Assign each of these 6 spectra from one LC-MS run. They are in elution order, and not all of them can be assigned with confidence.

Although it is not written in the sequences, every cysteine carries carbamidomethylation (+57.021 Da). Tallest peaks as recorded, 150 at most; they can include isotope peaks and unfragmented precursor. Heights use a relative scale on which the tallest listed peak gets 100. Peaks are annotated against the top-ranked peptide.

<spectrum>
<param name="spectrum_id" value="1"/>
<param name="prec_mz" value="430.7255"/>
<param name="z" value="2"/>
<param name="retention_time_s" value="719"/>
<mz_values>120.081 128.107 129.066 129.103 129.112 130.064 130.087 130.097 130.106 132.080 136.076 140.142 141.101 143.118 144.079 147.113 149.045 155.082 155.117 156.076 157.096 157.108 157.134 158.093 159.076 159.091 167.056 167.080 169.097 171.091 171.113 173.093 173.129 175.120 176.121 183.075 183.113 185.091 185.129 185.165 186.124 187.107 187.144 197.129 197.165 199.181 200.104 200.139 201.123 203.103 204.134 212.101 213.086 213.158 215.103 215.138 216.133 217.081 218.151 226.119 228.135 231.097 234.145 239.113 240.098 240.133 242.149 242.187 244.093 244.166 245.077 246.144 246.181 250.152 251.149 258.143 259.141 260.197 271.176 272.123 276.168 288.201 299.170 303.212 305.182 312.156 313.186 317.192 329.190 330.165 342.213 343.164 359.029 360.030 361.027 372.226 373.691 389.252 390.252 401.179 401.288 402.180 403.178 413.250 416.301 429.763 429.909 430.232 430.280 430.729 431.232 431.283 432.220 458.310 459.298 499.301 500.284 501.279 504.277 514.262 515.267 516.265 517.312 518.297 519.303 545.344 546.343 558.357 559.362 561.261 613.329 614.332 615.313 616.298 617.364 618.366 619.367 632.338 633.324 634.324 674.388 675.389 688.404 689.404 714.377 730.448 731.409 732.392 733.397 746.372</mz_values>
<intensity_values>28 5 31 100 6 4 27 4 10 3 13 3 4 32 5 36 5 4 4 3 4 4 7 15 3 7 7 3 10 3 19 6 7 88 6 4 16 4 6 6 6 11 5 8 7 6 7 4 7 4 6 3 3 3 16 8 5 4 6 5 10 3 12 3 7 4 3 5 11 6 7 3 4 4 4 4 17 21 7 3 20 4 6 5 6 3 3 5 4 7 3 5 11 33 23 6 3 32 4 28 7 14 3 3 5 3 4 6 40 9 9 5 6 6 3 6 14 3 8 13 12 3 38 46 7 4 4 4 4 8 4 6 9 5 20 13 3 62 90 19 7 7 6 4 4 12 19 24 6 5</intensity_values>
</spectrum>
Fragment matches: {"175.12": "y1", "276.17": "y2", "389.25": "y3", "518.30": "y4", "633.32": "y5", "732.39": "y6", "129.07": "b2", "228.14": "b3", "343.16": "b4", "157.11": "y1-18", "158.09": "y1-17", "259.14": "y2-17", "372.23": "y3-17", "500.28": "y4-18", "615.31": "y5-18", "616.30": "y5-17", "714.38": "y6-18", "200.14": "a3", "430.73": "prec^2", "176.12": "y1+i", "390.25": "y3+i", "431.23": "prec^2+i", "519.30": "y4+i", "634.32": "y5+i", "733.40": "y6+i"}
Top candidate: GAVDQ(deam)LTR (likely); or GAVDQLTR as its M+1 isotope (long shot)

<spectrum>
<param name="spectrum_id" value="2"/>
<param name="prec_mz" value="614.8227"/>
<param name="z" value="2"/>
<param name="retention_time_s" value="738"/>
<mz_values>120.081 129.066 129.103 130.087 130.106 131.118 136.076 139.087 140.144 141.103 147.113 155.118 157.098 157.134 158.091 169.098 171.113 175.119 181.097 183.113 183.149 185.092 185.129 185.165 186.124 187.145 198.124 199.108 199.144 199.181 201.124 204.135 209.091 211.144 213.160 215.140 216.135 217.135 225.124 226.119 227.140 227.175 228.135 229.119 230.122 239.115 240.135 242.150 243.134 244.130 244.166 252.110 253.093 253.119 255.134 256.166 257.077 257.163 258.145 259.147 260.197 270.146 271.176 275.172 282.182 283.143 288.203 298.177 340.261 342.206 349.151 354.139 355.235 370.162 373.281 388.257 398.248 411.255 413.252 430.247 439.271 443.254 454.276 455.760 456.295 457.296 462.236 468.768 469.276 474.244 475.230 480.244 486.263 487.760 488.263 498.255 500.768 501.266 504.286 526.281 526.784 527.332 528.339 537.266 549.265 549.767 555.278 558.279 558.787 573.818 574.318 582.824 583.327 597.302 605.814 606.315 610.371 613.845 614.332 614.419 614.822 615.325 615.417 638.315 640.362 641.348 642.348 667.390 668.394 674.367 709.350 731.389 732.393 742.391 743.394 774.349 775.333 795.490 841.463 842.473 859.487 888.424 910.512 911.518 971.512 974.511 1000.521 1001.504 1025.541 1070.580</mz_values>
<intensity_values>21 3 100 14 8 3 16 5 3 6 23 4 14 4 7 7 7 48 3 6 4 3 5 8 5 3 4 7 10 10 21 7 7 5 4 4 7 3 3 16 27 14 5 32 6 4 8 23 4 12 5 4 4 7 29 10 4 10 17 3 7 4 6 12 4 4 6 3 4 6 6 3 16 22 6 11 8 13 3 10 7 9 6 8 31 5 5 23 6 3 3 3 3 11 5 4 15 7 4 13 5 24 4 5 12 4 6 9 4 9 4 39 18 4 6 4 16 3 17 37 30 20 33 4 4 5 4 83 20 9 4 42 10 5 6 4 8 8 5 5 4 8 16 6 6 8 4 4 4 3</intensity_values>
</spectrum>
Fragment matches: {"175.12": "y1", "288.20": "y2", "456.30": "y4", "527.33": "y5", "674.37": "y6", "731.39": "y7", "859.49": "y8", "430.25": "y8^2", "974.51": "y9", "487.76": "y9^2", "255.13": "b2", "370.16": "b3", "498.26": "b4", "555.28": "b5", "158.09": "y1-17", "271.18": "y2-17", "439.27": "y4-17", "610.37": "y6-64", "667.39": "y7-64", "795.49": "y8-64", "398.25": "y8-64^2", "910.51": "y9-64", "455.76": "y9-64^2", "1025.54": "y10-64", "480.24": "b4-18", "537.27": "b5-18", "638.32": "b6-64", "709.35": "b7-64", "227.14": "a2", "582.82": "prec-64^2", "605.81": "prec-18^2", "614.82": "prec^2", "240.14": "int APA", "282.18": "int PAL", "457.30": "y4+i", "488.26": "y9^2+i", "528.34": "y5+i", "583.33": "prec-64^2+i", "606.32": "prec-18^2+i", "615.33": "prec^2+i", "668.39": "y7-64+i", "732.39": "y7+i", "911.52": "y9-64+i"}
Top candidate: (+26)-IDDKGM(ox)APALR (very likely)

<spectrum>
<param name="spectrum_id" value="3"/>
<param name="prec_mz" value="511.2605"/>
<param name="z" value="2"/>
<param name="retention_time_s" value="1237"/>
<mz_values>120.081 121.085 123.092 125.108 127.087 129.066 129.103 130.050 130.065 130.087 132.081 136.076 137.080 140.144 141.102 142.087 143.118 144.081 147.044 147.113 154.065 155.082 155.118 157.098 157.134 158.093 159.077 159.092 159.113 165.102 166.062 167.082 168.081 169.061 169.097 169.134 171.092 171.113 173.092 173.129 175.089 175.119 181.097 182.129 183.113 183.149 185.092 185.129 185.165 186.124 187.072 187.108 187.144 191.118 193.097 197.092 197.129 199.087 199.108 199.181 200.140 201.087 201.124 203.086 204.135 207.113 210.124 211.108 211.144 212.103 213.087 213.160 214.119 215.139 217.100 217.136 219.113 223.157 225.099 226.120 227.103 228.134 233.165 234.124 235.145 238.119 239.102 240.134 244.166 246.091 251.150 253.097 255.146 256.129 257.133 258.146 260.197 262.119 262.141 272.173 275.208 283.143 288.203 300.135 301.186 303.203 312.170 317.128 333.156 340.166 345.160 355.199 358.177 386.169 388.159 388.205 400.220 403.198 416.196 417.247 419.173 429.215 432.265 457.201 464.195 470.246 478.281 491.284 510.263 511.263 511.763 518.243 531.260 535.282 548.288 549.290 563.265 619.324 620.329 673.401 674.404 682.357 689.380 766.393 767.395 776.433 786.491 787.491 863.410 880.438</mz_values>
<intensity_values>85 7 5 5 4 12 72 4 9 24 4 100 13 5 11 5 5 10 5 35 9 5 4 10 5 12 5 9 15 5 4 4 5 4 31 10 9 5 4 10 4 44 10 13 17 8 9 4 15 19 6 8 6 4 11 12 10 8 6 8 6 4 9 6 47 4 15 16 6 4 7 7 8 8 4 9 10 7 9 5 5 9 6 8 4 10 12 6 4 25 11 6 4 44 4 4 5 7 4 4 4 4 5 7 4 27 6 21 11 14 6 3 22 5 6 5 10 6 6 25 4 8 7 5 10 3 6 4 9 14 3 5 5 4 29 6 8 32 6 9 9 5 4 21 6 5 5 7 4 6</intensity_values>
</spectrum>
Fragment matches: {"147.11": "y1", "204.14": "y2", "303.20": "y3", "417.25": "y4", "548.29": "y5", "619.32": "y6", "766.39": "y7", "880.44": "y8", "142.09": "b1", "256.13": "b2", "403.20": "b3", "129.10": "y1-18", "130.09": "y1-17", "186.12": "y2-18", "187.11": "y2-17", "400.22": "y4-17", "531.26": "y5-17", "863.41": "y8-17", "238.12": "b2-18", "239.10": "b2-17", "386.17": "b3-17", "228.13": "a2", "511.26": "prec^2", "317.13": "int AMN", "333.16": "int NFA", "345.16": "int MNV", "416.20": "int AMNV", "464.20": "int NFAM", "120.08": "F immonium", "121.09": "F immonium+i", "257.13": "b2+i", "511.76": "prec^2+i", "549.29": "y5+i", "620.33": "y6+i", "767.40": "y7+i"}
Top candidate: (ac)-VNFAMNVGK (very likely)

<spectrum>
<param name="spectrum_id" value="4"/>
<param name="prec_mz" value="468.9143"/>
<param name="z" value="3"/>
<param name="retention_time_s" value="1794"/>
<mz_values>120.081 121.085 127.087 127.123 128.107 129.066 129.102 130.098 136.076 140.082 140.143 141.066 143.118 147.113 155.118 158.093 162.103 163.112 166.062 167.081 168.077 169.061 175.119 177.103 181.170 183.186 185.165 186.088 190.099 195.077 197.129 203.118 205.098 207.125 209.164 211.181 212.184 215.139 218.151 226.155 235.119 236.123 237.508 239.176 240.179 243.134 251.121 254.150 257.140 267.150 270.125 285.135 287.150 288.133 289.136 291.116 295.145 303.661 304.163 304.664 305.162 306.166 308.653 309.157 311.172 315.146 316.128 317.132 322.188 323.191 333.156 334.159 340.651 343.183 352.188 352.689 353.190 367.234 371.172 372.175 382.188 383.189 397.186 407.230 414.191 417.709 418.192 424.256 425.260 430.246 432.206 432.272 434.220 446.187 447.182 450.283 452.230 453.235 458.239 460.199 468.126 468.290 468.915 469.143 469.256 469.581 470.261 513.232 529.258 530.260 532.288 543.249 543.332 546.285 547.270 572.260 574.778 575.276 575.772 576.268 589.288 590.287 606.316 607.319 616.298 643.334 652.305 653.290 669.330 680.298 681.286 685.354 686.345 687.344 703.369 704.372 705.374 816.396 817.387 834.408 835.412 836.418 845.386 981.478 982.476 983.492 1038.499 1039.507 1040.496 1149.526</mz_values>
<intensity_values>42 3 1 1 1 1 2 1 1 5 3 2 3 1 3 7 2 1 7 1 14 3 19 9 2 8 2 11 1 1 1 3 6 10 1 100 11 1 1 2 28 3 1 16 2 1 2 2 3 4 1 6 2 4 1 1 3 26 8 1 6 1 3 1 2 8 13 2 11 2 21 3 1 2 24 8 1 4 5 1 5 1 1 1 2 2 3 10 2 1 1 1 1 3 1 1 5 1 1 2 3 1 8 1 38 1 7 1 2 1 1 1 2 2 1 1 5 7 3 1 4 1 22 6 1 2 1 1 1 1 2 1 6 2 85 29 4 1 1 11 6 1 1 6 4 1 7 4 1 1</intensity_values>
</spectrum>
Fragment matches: {"175.12": "y1", "322.19": "y2", "606.32": "y4", "303.66": "y4^2", "703.37": "y5", "352.19": "y5^2", "834.41": "y6", "417.71": "y6^2", "981.48": "y7", "1038.50": "y8", "239.18": "b2", "367.23": "b3", "424.26": "b4", "158.09": "y1-17", "305.16": "y2-17", "452.23": "y3-17", "589.29": "y4-17", "295.15": "y4-17^2", "686.35": "y5-17", "817.39": "y6-17", "1149.53": "y9-17", "407.23": "b4-17", "211.18": "a2", "468.92": "prec^3", "177.10": "int GF-28", "186.09": "int QG", "205.10": "int GF", "207.13": "int PH-28", "235.12": "int PH", "257.14": "int HF-28", "285.14": "int HF", "333.16": "int QGF", "382.19": "int PHF", "432.21": "int HFF", "513.23": "int FMPH", "529.26": "int PHFF", "120.08": "F immonium", "121.09": "F immonium+i", "212.18": "a2+i", "236.12": "int PH+i", "240.18": "b2+i", "304.16": "y4^2+i", "304.66": "y4^2+2i", "306.17": "y2-17+i", "323.19": "y2+i", "334.16": "int QGF+i", "352.69": "y5^2+i", "353.19": "y5^2+2i", "383.19": "int PHF+i", "425.26": "b4+i", "453.24": "y3-17+i", "530.26": "int PHFF+i", "590.29": "y4-17+i", "607.32": "y4+i", "687.34": "y5-17+i", "704.37": "y5+i", "705.37": "y5+2i", "835.41": "y6+i", "836.42": "y6+2i", "982.48": "y7+i", "1039.51": "y8+i"}
Top candidate: (+26)-LVQGFMPHFFR (very likely)

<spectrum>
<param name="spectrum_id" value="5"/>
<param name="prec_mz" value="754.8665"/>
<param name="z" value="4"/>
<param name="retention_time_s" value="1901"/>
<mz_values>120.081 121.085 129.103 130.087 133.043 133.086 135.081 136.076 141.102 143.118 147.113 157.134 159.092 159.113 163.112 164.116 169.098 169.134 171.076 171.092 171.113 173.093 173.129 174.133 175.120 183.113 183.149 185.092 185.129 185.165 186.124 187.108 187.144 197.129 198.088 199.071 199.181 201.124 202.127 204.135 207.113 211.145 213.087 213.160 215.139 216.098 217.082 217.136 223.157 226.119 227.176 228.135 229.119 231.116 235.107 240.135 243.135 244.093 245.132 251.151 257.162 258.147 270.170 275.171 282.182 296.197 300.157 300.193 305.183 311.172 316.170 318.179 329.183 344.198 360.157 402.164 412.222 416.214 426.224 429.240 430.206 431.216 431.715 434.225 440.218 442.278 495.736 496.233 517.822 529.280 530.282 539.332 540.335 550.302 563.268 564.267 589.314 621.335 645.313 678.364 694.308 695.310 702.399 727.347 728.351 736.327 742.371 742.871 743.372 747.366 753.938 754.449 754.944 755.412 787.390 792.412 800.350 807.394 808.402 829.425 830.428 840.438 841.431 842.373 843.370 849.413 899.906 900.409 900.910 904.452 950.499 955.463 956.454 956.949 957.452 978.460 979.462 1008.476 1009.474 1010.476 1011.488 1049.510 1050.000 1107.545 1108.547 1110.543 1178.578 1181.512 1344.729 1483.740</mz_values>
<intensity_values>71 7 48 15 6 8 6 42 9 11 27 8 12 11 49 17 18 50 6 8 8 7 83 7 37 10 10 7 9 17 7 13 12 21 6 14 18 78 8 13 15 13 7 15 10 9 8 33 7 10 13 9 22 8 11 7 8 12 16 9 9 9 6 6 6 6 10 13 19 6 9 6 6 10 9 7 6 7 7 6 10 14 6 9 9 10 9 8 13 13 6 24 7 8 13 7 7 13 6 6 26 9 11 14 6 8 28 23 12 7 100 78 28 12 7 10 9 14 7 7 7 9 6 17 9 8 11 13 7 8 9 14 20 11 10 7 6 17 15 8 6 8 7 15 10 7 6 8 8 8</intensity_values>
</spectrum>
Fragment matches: {"147.11": "y1", "204.14": "y2", "305.18": "y3", "434.23": "y4", "563.27": "y5", "694.31": "y6", "807.39": "y7", "1181.51": "y11", "899.91": "y16^2", "956.45": "y17^2", "201.12": "b2", "300.19": "b3", "429.24": "b4", "129.10": "y1-18", "130.09": "y1-17", "186.12": "y2-18", "187.11": "y2-17", "416.21": "y4-18", "183.11": "b2-18", "282.18": "b3-18", "173.13": "a2", "244.09": "int GDA", "300.16": "int VEA", "316.17": "int AMI", "133.04": "C(cam) immonium", "174.13": "a2+i", "202.13": "b2+i", "564.27": "y5+i", "695.31": "y6+i", "808.40": "y7+i", "900.41": "y16^2+i", "900.91": "y16^2+2i", "956.95": "y17^2+i", "957.45": "y17^2+2i"}
Top candidate: SLVEASSSGVSVLSLCEKGDAMIMEETGK as its M+2 isotope (very likely)

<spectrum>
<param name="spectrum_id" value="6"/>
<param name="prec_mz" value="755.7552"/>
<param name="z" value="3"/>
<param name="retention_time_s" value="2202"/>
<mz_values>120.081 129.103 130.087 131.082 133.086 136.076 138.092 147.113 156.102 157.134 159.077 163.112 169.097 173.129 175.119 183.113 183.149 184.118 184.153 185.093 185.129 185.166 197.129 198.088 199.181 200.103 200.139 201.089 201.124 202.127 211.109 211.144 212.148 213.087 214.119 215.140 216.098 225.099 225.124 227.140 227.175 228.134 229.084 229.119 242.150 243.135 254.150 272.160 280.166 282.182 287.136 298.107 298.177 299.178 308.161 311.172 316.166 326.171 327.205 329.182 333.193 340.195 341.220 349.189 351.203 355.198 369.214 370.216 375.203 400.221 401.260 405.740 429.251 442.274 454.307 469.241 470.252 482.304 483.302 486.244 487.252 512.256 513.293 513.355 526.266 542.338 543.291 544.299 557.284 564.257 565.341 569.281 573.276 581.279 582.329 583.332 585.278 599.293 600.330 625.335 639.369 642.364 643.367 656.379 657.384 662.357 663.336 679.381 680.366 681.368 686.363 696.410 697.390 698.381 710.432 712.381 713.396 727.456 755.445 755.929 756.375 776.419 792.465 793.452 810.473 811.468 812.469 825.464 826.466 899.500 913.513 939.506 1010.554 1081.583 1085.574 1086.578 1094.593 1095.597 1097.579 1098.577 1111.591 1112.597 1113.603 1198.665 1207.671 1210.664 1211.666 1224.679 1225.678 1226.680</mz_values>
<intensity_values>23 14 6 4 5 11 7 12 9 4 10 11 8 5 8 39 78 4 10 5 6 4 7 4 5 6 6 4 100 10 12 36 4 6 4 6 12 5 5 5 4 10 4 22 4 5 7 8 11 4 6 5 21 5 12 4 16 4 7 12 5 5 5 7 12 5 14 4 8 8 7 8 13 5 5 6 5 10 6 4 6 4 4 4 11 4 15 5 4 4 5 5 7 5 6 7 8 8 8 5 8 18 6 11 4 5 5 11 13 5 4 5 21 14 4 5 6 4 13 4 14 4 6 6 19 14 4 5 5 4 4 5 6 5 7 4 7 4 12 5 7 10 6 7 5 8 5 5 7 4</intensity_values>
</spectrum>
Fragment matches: {"147.11": "y1", "333.19": "y2", "470.25": "y3", "583.33": "y4", "697.39": "y5", "349.19": "y5^2", "810.47": "y6", "405.74": "y6^2", "129.10": "y1-18", "130.09": "y1-17", "316.17": "y2-17", "680.37": "y5-17", "793.45": "y6-17", "211.14": "b2-17", "120.08": "F immonium", "136.08": "Y immonium", "212.15": "b2-17+i", "681.37": "y5-17+i"}
Top candidate: KVPRFLN(deam)IFSSYLNLHWK as its M+2 isotope (toss-up)

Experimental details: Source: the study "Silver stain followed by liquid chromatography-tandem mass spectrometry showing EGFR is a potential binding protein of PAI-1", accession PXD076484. Derived from Homo sapiens. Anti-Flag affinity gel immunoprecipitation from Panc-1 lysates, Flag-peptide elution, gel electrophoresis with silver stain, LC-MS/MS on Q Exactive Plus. The sample: strain: Panc-1; material: pancreatic ductal adenocarcinoma cells; treatment: pull-down with bait Flag-PAI-1; extract: anti-Flag immunoprecipitate. Peptides were produced with trypsin as the protease. Spectra from Q Exactive Plus, fragmentation method HCD.